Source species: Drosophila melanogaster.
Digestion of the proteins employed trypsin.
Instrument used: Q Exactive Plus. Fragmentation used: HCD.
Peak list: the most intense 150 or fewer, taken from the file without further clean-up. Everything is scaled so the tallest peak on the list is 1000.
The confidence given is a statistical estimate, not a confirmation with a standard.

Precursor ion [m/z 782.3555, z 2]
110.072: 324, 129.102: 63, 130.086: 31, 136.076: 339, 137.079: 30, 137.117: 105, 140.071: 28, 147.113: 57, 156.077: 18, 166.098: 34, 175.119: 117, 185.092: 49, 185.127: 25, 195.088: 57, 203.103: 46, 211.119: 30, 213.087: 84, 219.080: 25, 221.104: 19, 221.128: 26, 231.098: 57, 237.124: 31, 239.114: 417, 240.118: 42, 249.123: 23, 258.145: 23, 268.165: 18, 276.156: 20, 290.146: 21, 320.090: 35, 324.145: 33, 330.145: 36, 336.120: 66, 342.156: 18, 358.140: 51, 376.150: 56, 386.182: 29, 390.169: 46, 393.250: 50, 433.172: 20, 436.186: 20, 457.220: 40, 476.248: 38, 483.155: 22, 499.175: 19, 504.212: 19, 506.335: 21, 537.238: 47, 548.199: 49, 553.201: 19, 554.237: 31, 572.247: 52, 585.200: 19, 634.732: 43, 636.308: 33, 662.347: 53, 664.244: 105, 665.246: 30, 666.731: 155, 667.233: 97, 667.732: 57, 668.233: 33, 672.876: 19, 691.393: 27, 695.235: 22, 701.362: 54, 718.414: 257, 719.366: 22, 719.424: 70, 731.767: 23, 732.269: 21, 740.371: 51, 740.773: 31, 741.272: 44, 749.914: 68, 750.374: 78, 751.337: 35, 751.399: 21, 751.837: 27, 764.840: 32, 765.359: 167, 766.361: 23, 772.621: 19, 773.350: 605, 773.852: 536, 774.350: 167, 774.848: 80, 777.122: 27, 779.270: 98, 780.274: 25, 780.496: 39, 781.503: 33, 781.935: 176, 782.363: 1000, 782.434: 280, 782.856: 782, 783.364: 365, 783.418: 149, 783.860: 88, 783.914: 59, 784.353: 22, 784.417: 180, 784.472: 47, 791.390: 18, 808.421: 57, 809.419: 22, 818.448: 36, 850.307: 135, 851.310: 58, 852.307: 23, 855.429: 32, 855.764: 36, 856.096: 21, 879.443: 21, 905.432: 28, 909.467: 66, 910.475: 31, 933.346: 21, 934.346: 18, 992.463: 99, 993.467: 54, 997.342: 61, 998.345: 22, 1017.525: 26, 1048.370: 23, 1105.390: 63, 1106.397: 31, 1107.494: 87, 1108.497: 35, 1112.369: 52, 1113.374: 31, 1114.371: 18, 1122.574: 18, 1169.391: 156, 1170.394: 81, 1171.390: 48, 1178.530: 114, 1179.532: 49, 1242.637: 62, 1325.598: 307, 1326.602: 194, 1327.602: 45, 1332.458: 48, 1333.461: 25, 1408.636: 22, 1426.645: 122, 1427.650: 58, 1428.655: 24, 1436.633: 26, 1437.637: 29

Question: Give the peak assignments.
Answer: 175.119: y1, 290.146: y2, 476.248: y4, 662.347: y6, 791.390: y7, 905.432: y8, 992.463: y9, 1107.494: y10, 1178.530: y11, 1325.598: y12, 1426.645: y13, 239.114: b2, 386.182: b3, 457.220: b4, 572.247: b5, 1408.636: y13-H2O, 221.104: b2-H2O, 554.237: b5-H2O, 211.119: a2, 773.350: p-H2O++, 110.072: immonium H, 240.118: b2 iso1, 773.852: p-H2O++ iso1, 774.350: p-H2O++ iso2, 774.848: p-H2O++ iso3, 993.467: y9 iso1, 1108.497: y10 iso1, 1179.532: y11 iso1, 1326.602: y12 iso1, 1327.602: y12 iso2, 1427.650: y13 iso1, 1428.655: y13 iso2

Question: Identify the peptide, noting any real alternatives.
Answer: HTFADSNESVSVDR, 0.99

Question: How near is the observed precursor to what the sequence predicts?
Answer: Referenced to the computed m/z of 782.3553, the error is +0.2 ppm.

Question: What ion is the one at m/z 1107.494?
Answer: m/z 1107.494 is identified as y10, representing the last 10 residues (DSNESVSVDR), charge 1+.

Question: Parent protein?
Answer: Abnormal oocyte (ao, Q9VKM4), residues 410 to 423.